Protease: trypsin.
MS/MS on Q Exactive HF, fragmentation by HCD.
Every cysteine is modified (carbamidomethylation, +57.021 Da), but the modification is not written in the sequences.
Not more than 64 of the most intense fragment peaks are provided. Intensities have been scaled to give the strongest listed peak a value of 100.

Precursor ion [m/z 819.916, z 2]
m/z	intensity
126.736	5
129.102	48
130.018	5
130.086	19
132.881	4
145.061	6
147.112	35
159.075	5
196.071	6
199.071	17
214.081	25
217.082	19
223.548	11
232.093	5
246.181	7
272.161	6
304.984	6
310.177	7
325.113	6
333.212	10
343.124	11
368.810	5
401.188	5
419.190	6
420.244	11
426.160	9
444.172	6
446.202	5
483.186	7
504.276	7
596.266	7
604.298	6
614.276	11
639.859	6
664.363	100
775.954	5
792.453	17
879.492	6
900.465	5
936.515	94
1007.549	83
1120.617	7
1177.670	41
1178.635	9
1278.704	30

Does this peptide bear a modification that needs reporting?
No modification to report.

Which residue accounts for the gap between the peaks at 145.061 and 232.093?
Difference 87.032, in line with serine (S) (residue mass 87.032).

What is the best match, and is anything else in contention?
GSSETGLAGSKPFSSVK, probability 0.99

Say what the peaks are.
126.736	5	?
129.102	48	y1-H2O
130.018	5	?
130.086	19	y1-NH3
132.881	4	?
145.061	6	b2
147.112	35	y1
159.075	5	int. TG
196.071	6	?
199.071	17	int. SE-H2O
214.081	25	b3-H2O
217.082	19	int. SE
223.548	11	?
232.093	5	b3
246.181	7	y2
272.161	6	int. TGL
304.984	6	?
310.177	7	?
325.113	6	?
333.212	10	y3
343.124	11	b4-H2O
368.810	5	?
401.188	5	?
419.190	6	int. PFSS
420.244	11	y4
426.160	9	?
444.172	6	b5-H2O
446.202	5	?
483.186	7	?
504.276	7	y10(2+)
596.266	7	?
604.298	6	?
614.276	11	b7-H2O
639.859	6	y13(2+)
664.363	100	y6
775.954	5	?
792.453	17	y7
879.492	6	y8
900.465	5	?
936.515	94	y9
1007.549	83	y10
1120.617	7	y11
1177.670	41	y12
1178.635	9	?
1278.704	30	y13

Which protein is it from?
Pleckstrin homology domain containing, family A member 5 (Plekha5, E9Q6H8), residues 883 to 899.

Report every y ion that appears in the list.
y1, y2, y3, y4, y6, y7, y8, y9, y10, y11, y12 and y13.

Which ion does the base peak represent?
m/z: 664.363 | Ion: y6 | Description: the last 6 residues (PFSSVK), charge 1+

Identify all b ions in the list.
b2 and b3.